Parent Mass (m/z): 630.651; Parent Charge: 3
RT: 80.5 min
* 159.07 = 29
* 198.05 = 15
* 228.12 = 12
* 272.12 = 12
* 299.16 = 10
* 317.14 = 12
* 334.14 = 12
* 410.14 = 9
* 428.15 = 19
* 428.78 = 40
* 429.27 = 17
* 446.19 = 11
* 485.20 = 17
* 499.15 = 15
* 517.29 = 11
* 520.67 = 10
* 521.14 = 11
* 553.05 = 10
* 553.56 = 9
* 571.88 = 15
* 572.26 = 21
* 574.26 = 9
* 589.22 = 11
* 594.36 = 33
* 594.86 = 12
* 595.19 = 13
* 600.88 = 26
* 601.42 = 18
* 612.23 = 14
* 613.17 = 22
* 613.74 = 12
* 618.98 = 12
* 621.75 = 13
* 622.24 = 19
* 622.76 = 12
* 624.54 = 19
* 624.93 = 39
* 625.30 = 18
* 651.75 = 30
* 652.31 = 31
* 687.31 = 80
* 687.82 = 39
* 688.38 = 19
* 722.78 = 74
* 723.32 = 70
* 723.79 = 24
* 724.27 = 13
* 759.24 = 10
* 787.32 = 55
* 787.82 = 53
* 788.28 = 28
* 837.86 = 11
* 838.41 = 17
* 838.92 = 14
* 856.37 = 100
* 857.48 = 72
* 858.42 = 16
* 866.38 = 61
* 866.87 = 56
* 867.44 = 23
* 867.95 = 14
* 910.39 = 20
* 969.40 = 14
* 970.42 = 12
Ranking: no confident match
Neutral mass: 1888.931 Da

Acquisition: Sample origin: Mus musculus. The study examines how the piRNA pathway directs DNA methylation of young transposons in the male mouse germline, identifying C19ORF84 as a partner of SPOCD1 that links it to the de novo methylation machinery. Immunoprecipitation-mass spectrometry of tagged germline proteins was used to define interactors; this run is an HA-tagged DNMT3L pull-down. The protease used was trypsin. Measured on Orbitrap Fusion Lumos (HCD). Fragment tolerance: 0.5 m/z.